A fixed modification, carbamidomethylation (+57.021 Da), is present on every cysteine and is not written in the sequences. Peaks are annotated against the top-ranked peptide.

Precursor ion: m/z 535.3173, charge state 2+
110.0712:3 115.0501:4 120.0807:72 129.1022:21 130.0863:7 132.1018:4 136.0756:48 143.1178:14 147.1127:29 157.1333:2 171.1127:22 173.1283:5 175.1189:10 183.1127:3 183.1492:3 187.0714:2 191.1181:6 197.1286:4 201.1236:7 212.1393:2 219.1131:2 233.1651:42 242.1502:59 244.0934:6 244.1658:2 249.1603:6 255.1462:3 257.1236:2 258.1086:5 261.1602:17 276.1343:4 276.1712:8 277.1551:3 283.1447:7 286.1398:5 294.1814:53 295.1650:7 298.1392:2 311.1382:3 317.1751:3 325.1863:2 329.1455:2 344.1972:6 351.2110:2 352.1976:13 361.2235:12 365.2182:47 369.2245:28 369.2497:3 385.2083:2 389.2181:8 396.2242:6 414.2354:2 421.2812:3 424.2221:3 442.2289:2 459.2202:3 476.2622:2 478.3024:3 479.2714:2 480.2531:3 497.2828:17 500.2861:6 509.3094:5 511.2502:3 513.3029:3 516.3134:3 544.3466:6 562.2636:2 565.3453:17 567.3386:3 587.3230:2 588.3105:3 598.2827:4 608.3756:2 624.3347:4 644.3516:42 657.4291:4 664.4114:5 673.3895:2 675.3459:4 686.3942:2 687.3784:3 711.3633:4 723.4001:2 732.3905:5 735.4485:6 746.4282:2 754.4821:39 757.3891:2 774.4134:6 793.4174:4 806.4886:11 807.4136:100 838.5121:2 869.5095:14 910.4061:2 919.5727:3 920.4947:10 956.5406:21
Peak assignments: [(147.1127, "y1 +K"), (544.3466, "y5"), (657.4291, "y6 +L"), (754.4821, "y7 +P"), (869.5095, "y8 +D"), (956.5406, "y9 +S"), (201.1236, "b2 +IS"), (711.3633, "b7"), (129.1022, "y1-H2O"), (130.0863, "y1-NH3"), (183.1127, "b2-H2O"), (298.1392, "b3-H2O"), (173.1283, "a2"), (325.1863, "internal PLN"), (396.2242, "internal PLNA"), (509.3094, "internal PLNAL"), (608.3756, "internal PLNALV")]
Assignment: ISDPLNALVK (prob. 99%)
Error: +2.0 ppm | Intensity explained: 17% | Backbone bonds with an ion: 7 of 9 | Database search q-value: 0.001 | Precursor neutral mass: 1068.620 Da | Order not shown by the fragments: N6-A7, L8-V9

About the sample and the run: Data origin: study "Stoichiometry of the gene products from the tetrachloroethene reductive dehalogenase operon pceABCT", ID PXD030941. Digestion of the proteins employed trypsin. MS instrument: Orbitrap Exploris 480.